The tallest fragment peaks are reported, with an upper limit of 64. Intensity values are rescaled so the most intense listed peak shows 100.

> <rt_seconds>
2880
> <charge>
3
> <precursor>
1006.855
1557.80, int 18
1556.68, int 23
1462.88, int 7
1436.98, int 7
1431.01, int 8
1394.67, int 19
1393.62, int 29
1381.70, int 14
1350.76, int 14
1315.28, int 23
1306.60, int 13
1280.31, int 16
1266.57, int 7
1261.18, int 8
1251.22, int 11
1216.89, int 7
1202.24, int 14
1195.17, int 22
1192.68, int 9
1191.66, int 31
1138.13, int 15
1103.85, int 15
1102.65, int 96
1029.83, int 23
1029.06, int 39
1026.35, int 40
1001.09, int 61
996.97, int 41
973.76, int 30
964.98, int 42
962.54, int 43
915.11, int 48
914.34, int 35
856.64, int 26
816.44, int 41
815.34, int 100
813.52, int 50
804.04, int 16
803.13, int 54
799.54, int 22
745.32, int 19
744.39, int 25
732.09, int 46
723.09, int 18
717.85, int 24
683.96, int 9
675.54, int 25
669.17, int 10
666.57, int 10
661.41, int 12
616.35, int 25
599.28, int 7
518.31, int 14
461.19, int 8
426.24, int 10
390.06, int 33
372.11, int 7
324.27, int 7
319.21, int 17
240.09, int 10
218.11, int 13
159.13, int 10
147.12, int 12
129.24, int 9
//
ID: ASVTTRKPQGPPEIYSDTQFPSLQATAK [0.99]
Formula: C133H212N36O44; Theoretical neutral mass: 3017.5458 Da; Intensity explained: 74%; Backbone bonds with an ion: 19 of 27; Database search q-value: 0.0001
Assigned peaks: 147.12 y1, 159.13 b2, 218.11 y2, 240.09 b3-H2O, 319.21 y3, 372.11 y4-H2O, 390.06 y4, 518.31 y5, 599.28 b6-NH3, 616.35 b6, 675.54 b13^2, 723.09 b14-H2O^2, 732.09 b14^2, 744.39 b7, 813.52 b15^2, 815.34 y8, 816.44 y8 M+1, 914.34 b17^2, 962.54 y9, 964.98 b18^2, 996.97 y18^2, 1001.09 parent-H2O^3, 1026.35 b10, 1029.06 b19^2, 1102.65 b20^2, 1138.13 y21^2, 1191.66 y11, 1192.68 y11 M+1, 1202.24 y22^2, 1251.22 b23^2, 1280.31 y23^2, 1306.60 y12, 1315.28 b24^2, 1350.76 b25^2, 1381.70 y25^2, 1393.62 y13, 1394.67 y13 M+1, 1431.01 y26^2, 1436.98 b27^2, 1462.88 b14, 1556.68 y14, 1557.80 y14 M+1

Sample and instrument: The sample derives from Xenopus laevis. The sample: material: egg extract; extract: biotinylated H3.3 N-terminal tail peptide pull-down, streptavidin beads. Digest: trypsin. Acquired on Orbitrap Fusion with HCD. Expect fragment mass errors of up to 0.5 m/z.